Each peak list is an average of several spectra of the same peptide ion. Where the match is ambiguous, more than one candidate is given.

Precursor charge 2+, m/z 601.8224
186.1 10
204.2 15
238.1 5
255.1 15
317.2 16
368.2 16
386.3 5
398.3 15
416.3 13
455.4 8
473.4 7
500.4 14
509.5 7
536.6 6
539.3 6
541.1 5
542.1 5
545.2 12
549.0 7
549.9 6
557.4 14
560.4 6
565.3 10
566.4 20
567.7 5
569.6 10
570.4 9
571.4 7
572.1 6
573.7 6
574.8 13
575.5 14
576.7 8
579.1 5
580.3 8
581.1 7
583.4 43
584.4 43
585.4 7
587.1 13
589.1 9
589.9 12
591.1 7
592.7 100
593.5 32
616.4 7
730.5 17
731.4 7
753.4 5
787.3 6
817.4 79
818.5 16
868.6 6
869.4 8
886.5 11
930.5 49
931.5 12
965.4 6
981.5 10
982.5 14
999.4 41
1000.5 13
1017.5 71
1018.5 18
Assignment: NASLSNAEVIGK
Assignment confidence: confident
Could also be: none close
Formula: C50H87N15O19
Monoisotopic mass: 1201.6303 Da
Share of listed intensity explained: 59%
From protein: Uncharacterized methyltransferase C1347.09 (SPBC1347.09, O94628)
Stretches of unproven order: N1-A2, A7-E8, G11-K12
Identified fragments:
b2 186.1
y2 204.2
b3-H2O 255.1
y3 317.2
b4-H2O 368.2
b4 386.3
y4-H2O 398.3
y4 416.3
y10²⁺ 509.5
y5 or y11²⁺ 545.2
prec-H2O²⁺ 592.7
y6 616.4
y7 730.5
y7 iso1 731.4
b8 787.3
y8 817.4
y8 iso1 818.5
b9-NH3 869.4
b9 886.5
y9 930.5
y9 iso1 931.5
b10-H2O 981.5
b10-NH3 982.5
b10 999.4
y10 1017.5
y10 iso1 1018.5

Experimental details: The sample under study is from Schizosaccharomyces pombe. Precursor fragmentation: CID. Low-resolution MS/MS; allow 0.5 m/z on fragment masses.